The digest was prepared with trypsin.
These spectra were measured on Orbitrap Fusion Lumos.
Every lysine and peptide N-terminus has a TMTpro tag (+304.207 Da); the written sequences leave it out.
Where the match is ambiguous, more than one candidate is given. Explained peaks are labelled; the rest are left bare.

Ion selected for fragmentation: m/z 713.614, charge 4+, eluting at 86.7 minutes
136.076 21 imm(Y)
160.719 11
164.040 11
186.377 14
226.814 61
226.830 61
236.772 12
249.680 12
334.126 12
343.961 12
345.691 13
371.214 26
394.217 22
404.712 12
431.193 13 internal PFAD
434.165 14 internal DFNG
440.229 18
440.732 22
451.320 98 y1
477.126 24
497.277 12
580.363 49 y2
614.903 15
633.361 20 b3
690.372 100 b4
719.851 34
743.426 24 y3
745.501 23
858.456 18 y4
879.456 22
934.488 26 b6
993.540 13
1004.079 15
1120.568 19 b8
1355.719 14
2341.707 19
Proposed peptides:
* VNDGPFADFNGVVEEVDYEK, probability 0.90
Elemental formula: C116[13C]14H193N25[15N]4O42; Share of listed intensity explained: 44%; Backbone bonds with an ion: 8 of 19; Stretches of unproven order: V1-D3, P5-F6, A7-D8, F9-V16